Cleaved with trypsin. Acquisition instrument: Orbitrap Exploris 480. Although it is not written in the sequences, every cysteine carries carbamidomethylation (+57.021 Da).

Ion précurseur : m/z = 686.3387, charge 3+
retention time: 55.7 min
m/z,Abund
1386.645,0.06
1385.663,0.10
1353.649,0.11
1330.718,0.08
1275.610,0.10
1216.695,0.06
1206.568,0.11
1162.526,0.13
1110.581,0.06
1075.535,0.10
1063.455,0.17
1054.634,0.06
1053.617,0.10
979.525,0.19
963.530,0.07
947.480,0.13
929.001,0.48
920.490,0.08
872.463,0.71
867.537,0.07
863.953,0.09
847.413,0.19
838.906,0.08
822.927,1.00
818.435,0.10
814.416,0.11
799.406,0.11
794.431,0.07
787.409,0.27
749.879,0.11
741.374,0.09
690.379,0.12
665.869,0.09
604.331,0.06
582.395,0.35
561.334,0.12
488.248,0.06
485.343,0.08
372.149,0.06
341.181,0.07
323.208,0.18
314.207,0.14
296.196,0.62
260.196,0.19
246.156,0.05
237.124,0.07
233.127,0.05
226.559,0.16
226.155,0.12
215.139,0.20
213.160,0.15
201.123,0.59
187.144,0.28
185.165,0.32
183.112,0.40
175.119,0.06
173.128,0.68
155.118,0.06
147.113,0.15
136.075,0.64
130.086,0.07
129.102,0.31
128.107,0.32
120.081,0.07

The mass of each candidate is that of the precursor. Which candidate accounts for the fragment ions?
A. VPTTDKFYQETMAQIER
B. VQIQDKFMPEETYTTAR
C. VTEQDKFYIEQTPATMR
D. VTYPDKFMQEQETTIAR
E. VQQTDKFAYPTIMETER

VTYPDKFMQEQETTIAR, option D. Matched b and y ions by option: 1 for A, 2 for B, 2 for C, 12 for D and 1 for E.

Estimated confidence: 99%
Fragment ions: 120.081: imm(F); 136.075: imm(Y); 173.128: a2; 175.119: y1; 183.112: b2-H2O; 201.123: b2; 246.156: y2; 341.181: PDK internal; 488.248: PDKF internal; 561.334: y5; 690.379: y6; 741.374: y12 2+; 818.435: y7; 838.906: y14-NH3 2+; 847.413: y14 2+; 947.480: y8; 1075.535: y9; 1206.568: y10; 1353.649: y11